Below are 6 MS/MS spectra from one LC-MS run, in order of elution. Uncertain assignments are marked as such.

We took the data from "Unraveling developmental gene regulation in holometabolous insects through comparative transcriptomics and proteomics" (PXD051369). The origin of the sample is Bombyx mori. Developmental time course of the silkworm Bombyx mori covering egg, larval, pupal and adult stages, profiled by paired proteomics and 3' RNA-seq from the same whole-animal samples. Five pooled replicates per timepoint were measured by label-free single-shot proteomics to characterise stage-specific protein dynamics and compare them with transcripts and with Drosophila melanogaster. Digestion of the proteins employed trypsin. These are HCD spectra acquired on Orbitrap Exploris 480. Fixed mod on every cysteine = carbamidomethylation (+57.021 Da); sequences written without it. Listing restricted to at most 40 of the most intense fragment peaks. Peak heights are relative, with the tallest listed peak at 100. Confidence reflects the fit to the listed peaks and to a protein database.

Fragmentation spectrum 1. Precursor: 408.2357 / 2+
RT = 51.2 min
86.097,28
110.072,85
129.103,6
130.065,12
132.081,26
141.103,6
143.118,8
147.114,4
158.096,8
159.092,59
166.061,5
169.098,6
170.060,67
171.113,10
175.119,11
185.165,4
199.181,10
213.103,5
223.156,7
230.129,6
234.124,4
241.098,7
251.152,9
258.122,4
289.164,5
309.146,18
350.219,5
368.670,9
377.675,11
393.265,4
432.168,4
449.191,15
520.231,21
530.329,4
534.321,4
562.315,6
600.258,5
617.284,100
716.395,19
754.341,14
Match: VGEIELR (55%)
Matched peaks:
imm L/I	86.097
a2	129.103
y1	175.119
y4	530.329
y6	716.395
Another precursor seems to contribute: WAVLHPACGGR (3+, m/z 408.54): b2 258.122, y3 289.164, y4 449.191, y5 520.231, y6 617.284, y7 754.341

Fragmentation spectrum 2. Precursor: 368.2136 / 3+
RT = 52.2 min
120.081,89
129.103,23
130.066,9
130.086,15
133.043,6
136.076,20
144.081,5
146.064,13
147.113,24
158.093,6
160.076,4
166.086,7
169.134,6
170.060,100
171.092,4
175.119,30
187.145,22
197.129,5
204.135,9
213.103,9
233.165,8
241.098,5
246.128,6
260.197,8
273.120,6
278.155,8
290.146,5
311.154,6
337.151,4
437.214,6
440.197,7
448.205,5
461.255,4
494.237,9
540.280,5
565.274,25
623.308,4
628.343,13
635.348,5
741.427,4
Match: LFTIASHSVK (70%)
Matched peaks:
imm F	120.081
y1-18	129.103
y1-17	130.086
y1	147.113
a2	233.165
y5-17	540.280
y6	628.343
y7	741.427

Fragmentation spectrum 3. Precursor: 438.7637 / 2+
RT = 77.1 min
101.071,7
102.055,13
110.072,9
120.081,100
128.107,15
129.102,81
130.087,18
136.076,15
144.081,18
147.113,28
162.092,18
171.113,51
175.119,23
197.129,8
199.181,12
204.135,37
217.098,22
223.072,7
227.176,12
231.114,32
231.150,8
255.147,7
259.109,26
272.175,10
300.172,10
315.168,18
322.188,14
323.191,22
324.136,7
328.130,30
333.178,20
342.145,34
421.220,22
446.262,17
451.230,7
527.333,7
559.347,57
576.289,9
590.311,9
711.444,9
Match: LGFIEGIK (75%)
Matched peaks:
imm E	102.055
imm F	120.081
y1-18	129.102
y1-17	130.087
y1	147.113
b2	171.113
b3-18	300.172
y4	446.262
y5	559.347

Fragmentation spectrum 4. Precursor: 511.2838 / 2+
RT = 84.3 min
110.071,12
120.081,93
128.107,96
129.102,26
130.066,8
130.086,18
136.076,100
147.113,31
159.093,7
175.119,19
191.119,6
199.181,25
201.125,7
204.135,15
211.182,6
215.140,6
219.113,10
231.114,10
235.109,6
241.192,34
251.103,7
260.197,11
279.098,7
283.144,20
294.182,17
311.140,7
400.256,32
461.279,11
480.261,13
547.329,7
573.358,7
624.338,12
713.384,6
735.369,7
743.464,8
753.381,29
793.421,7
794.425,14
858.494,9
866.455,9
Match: no reliable match

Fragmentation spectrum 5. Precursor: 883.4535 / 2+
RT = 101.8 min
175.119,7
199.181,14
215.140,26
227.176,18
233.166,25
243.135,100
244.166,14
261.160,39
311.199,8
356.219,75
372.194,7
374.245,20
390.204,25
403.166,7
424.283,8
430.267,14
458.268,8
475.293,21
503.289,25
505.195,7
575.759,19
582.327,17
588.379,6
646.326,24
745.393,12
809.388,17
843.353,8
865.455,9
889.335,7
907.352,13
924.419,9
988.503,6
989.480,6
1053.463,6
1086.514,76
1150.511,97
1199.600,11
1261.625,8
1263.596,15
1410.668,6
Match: LLFMSSVEDSNLPSVK (80%)
Matched peaks:
a2	199.181
b2	227.176
b3	374.245
y4	430.267
y9	988.503
y12	1261.625
Another precursor seems to contribute: LELFLPEDYPM[Oxidation]SAPK (2+, m/z 883.44): b2 243.135, y2 244.166, b3 356.219, b4 503.289, y6 646.326, y7 809.388, y8 924.419, y9 1053.463, y10 1150.511, y11 1263.596, y12 1410.668

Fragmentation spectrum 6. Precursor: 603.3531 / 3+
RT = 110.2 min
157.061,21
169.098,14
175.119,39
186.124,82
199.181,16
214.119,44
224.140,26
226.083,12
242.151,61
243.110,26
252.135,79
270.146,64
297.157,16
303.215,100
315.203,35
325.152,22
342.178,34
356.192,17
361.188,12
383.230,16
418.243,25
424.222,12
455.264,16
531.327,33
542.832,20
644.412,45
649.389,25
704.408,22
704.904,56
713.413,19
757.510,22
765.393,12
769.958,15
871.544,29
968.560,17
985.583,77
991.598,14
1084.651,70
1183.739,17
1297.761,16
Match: unidentified